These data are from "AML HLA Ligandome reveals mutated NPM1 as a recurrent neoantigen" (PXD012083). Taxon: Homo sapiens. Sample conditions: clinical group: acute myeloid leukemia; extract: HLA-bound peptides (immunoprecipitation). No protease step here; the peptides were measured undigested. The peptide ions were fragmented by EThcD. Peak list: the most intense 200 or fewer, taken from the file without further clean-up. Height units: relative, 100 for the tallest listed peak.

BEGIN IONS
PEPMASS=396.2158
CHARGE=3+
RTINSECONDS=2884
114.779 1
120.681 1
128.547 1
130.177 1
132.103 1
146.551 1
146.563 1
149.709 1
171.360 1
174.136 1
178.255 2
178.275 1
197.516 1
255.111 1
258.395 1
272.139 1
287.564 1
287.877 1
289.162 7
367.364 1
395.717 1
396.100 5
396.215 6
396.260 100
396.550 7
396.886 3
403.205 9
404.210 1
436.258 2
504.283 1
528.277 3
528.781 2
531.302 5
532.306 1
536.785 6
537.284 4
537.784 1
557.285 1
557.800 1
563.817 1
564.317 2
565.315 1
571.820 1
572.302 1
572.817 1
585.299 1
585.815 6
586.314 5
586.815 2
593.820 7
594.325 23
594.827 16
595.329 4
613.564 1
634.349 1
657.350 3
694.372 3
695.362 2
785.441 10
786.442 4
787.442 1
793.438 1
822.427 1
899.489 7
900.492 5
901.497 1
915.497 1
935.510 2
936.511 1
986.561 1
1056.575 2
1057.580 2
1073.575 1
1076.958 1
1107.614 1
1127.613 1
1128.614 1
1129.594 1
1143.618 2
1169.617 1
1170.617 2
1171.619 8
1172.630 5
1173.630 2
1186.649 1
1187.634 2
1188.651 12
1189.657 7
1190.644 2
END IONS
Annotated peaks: 132.103 y1, 255.111 b2-NH3, 272.139 b2, 289.162 c2, 396.215 precursor+++, 396.550 precursor+++ iso1, 396.886 precursor+++ iso2, 403.205 c3, 404.210 c3 iso1, 528.277 b8++, 528.781 b8++ iso1, 531.302 c4, 532.306 c4 iso1, 536.785 c8++, 537.284 c8++ iso1, 537.784 c8++ iso2, 593.820 precursor++, 657.350 z5, 694.372 c5, 785.441 z6, 786.442 z6 iso1, 787.442 z6 iso2, 822.427 c6, 899.489 z7, 900.492 z7+H, 901.497 z7+H iso1, 915.497 y7, 935.510 c7, 936.511 c7 iso1
Ranking: {"DRNKYQIHI": "99%"}
Modified residues: none
Chemical formula: C52H83N17O15
Calculated mass: 1185.6255 Da
Mass error: +0.1 ppm
Matched intensity: 29%
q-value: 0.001
Source protein: 26S proteasome regulatory subunit 7 (PSMC2, P35998)
Measured neutral mass: 1185.626 Da
Order not fixed by the main ion series: D1-R2